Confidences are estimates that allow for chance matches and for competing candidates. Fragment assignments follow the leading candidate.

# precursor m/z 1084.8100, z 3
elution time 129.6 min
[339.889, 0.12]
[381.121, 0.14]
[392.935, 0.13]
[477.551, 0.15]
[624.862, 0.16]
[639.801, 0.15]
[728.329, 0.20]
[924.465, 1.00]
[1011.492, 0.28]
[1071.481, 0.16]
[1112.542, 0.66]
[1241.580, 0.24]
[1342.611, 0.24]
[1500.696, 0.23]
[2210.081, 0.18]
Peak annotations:
728.329  y6
924.465  y8
1011.492  y9
1112.542  y10
1241.580  y11
1342.611  y12
1500.696  y14
1071.481  b9
381.121  int. C[+57.0215]YG
Plausible peptides: {"LVQDMHMTDMQVC[+57.0215]YGTTETSPVSFMSTR": 0.90}
Molecular formula: C135H214N36O47S5
Calculated mass: 3251.4066 Da
Share of listed intensity explained: 78%
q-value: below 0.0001
Organism: Caenorhabditis elegans
Observed mass: 3251.408 Da

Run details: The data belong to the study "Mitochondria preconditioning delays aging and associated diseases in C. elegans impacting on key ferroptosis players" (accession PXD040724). The specimen is from Caenorhabditis elegans. The sample was digested using trypsin. Instrument used: Q Exactive.